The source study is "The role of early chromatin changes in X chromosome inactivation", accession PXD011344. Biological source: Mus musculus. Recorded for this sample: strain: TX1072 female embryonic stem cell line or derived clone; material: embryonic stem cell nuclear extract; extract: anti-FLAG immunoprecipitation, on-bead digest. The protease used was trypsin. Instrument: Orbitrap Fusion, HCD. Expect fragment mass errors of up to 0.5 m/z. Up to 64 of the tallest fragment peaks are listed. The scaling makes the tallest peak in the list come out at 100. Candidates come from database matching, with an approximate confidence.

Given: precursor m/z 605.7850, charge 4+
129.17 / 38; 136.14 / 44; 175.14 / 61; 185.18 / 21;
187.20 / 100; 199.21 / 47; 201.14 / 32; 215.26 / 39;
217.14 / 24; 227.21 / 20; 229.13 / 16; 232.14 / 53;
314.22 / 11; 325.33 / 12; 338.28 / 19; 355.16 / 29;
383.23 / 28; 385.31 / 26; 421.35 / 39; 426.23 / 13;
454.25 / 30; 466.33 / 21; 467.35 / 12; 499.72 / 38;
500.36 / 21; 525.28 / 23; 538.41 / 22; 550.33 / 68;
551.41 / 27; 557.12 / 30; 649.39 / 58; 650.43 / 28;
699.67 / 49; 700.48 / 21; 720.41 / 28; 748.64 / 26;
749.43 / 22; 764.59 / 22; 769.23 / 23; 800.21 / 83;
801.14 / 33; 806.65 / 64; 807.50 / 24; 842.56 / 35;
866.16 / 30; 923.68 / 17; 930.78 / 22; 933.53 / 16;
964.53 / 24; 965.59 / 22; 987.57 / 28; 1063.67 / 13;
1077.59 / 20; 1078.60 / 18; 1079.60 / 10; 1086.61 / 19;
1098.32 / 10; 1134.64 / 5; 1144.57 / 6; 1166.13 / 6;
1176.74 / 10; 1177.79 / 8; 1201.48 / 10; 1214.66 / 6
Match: EAGDVCYADVYRDGTGVVEFVR (very high)
Theoretical neutral mass: 2419.1114 Da
Precursor mass error: -0.2 ppm
Share of listed intensity explained: 44%
Cleavages seen: 12 of 21
From protein: Serine/arginine-rich splicing factor 1 (Srsf1, Q6PDM2)
Position in protein: 143-164
Taxon: Mus musculus
Residues whose order the peaks leave open: G3-D4, V5-C6, Y7-A8, Y11-R12, D13-V17, F20-V21
Ions assigned: 175.14 y1 +R; 421.35 y3 +FV; 550.33 y4 +E; 649.39 y5 +V; 325.33 y5 2+; 1078.60 y10; 699.67 y12 2+ +YR; 499.72 y13 3+ +V; 806.65 y14 2+ +D; 923.68 y16 2+ +YA; 764.59 y21 3+; 201.14 b2 +EA; 187.20 b4 2+ +GD; 355.16 b4-H2O; 454.25 b5-H2O; 720.41 b13-H2O 2+ or b7-H2O; 136.14 imm. Y; 551.41 y4 13C; 650.43 y5 13C; 1079.60 y10 13C